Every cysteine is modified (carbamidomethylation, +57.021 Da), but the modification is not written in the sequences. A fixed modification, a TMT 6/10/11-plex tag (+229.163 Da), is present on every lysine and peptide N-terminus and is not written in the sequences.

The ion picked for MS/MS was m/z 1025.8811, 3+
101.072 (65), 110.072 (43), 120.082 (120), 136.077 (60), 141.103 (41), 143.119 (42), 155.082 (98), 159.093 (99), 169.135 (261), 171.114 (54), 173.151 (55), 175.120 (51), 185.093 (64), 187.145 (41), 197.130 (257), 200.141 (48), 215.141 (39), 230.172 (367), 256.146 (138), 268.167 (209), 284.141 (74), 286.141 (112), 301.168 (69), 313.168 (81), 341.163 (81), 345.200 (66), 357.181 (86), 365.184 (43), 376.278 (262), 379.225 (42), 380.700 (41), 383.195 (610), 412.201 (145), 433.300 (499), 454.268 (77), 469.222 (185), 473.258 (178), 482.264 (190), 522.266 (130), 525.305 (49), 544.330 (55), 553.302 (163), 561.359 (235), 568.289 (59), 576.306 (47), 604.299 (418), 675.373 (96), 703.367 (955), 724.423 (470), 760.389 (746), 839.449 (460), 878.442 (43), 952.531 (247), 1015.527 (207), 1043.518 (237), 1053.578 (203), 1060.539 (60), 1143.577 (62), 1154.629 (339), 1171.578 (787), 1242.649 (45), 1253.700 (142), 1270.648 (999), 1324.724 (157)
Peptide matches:
- DQMVGPWQVPVADVAVTTLDYQGK | 99%
Modified residues: only the fixed ones | Monoisotopic mass: 3074.6153 Da | Explained intensity: 90% | Bond coverage: 18 of 23 | Precursor neutral mass: 3074.621 Da | Residues the ladder does not order: P6-W7, P10-V14
Fragment matches: 376.278 = y1+ | 433.300 = y2+ | 561.359 = y3+ | 724.423 = y4+ | 839.449 = y5+ | 952.531 = y6+ | 1053.578 = y7+ | 1154.629 = y8+ | 1253.700 = y9+ | 1324.724 = y10+ | 345.200 = b1+ | 473.258 = b2+ | 604.299 = b3+ | 703.367 = b4+ | 760.389 = b5+ | 1043.518 = b7+ | 1171.578 = b8+ | 1270.648 = b9+ | 544.330 = y3-NH3+ | 576.306 = a3+ | 675.373 = a4+ | 1015.527 = a7+ | 1242.649 = a9+ | 143.119 = VA-CO internal | 155.082 = GP internal | 169.135 = VP-CO internal | 171.114 = VA internal | 187.145 = TL-CO internal | 197.130 = VP internal | 215.141 = TL internal | 256.146 = PW-CO internal | 268.167 = PVA internal | 284.141 = PW internal | 286.141 = VAD internal | 341.163 = GPW internal | 357.181 = ADVA internal | 383.195 = PVAD internal | 412.201 = PWQ internal | 469.222 = GPWQ internal | 482.264 = PVADV internal | 553.302 = PVADVA internal | 101.072 = immonium Q | 136.077 = immonium Y | 159.093 = immonium W | 230.172 = tag ion

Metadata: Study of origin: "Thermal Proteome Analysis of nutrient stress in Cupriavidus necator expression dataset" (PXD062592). Sample species: Cupriavidus necator H16. Conditions of this sample: strain: H16; material: cells. Protease for the digest: trypsin. What were the spectra measured on? Q Exactive. Fragment peaks have been charge-reduced to 1+ wherever their charge could be determined.